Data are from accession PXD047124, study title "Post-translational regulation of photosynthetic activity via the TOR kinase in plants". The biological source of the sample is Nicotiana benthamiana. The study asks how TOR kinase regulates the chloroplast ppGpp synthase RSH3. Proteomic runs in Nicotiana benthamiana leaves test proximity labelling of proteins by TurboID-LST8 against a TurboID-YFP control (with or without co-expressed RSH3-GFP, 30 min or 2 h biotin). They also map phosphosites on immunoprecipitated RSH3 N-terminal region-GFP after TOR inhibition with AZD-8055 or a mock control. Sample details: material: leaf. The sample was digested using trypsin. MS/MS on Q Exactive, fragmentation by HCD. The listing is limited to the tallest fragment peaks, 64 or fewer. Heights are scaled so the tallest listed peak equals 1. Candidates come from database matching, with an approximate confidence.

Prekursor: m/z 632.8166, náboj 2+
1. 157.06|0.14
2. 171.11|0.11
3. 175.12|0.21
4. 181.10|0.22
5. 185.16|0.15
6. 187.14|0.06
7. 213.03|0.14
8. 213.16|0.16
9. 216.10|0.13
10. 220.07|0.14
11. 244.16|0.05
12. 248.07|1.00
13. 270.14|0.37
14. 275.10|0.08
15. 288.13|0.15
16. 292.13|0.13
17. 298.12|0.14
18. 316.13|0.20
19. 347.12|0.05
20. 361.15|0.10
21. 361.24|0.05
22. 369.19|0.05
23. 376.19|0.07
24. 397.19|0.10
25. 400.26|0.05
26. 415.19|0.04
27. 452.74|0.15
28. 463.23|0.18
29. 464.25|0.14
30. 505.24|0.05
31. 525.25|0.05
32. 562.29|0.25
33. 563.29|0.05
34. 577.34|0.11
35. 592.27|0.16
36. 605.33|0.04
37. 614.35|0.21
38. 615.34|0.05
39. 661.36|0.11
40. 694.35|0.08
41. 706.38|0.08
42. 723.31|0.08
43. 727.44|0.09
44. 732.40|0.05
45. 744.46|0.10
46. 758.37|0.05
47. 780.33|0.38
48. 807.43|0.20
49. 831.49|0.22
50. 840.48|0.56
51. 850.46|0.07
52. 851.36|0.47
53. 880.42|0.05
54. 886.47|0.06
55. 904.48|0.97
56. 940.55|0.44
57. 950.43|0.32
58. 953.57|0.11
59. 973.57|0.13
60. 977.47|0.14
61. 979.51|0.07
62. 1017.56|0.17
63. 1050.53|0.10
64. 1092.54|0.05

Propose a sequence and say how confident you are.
{"SC(+57.02)LPTEIGM(+15.99)LK": "very high, 99%"}

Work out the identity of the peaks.
ion	m/z
a(2)	220.07
b(2)	248.07
b(3)	361.15
y(4)-CH4SO	400.26
y(8)^2	452.74
y(4)	464.25
y(5)	577.34
y(6)	706.38
y(7)	807.43
y(8)-CH4SO	840.48
y(8)-H2O	886.47
y(8)	904.48
y(9)-CH4SO	953.57
y(9)	1017.56

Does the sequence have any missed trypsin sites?
Count: 0.

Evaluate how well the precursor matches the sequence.
That is an error of -1.3 ppm, since the calculated m/z is 632.8174.

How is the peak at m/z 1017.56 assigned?
Peak m/z 1017.56 -> y(9): the last 9 residues (LPTEIGMLK), charge 1+.